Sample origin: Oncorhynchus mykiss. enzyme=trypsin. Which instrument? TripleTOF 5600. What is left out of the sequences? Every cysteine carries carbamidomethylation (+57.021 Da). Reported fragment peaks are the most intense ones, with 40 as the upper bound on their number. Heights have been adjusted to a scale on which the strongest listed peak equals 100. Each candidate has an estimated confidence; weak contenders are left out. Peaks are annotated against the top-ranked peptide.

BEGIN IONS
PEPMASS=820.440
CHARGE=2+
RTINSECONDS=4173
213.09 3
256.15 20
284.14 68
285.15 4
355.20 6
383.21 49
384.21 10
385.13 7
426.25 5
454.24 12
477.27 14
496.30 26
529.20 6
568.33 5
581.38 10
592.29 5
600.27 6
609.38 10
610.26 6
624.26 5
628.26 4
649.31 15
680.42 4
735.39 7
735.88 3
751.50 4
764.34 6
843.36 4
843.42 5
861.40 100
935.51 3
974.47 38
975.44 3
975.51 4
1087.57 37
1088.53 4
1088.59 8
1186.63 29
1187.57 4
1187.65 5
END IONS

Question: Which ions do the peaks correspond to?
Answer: 477.27 y5; 592.29 y6 +D; 649.31 y7 +G; 764.34 y8 +D; 861.40 y9 +P; 974.47 y10 +L; 1087.57 y11 +I; 1186.63 y12 +V; 735.39 y14^2+ +PW; 454.24 b4; 426.25 a4; 213.09 internal PD; 284.14 internal PW; 385.13 internal PDGD

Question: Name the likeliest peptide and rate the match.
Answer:
1. AVPWVILPDGDGSVSK | high

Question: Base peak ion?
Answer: The identity of the m/z 861.40 peak is y9: the last 9 residues (PDGDGSVSK), charge 1+.

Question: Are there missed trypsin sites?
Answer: No site was missed.